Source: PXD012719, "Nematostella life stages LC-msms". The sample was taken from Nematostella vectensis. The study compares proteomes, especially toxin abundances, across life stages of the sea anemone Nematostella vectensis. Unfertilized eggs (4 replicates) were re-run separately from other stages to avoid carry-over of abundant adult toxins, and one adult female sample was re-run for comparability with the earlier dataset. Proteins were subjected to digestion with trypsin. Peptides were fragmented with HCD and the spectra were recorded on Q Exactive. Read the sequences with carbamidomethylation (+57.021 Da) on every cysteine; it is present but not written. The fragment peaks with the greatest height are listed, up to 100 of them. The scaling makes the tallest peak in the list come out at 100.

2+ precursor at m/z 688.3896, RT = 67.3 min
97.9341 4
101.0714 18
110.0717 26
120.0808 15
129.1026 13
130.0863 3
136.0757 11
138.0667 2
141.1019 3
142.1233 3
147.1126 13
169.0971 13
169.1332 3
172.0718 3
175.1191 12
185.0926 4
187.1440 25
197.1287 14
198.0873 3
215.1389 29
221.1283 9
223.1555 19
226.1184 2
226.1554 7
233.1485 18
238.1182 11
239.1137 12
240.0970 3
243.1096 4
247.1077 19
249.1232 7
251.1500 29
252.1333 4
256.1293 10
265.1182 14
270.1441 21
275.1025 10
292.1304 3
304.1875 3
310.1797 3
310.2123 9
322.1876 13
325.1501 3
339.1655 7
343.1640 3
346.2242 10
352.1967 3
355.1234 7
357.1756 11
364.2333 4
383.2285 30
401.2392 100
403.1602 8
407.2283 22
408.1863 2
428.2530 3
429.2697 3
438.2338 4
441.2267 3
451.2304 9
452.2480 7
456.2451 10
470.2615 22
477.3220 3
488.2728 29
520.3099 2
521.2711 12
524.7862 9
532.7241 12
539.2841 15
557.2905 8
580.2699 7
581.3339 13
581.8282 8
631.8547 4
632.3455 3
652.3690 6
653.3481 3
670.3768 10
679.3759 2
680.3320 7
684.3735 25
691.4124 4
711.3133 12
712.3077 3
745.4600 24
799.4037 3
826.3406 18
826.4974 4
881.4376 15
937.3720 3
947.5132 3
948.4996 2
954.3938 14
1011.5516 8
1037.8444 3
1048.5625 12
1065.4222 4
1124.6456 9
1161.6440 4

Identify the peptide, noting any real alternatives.
ITLTSDPKLPYK
Est. probability: 90%

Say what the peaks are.
129.10 [y1-H2O], 130.09 [y1-NH3], 136.08 [imm Y], 147.11 [y1], 187.14 [a2], 197.13 [b2-H2O], 215.14 [b2], 310.18 [y2], 310.21 [b3-H2O], 407.23 [y3], 429.27 [b4], 520.31 [y4], 524.79 [y9++], 581.33 [y10++], 631.85 [y11++], 745.46 [y6], 947.51 [y8], 1048.56 [y9], 1161.64 [y10]

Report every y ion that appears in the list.
y1, y2, y3, y4, y6, y8, y9, y10 and y11.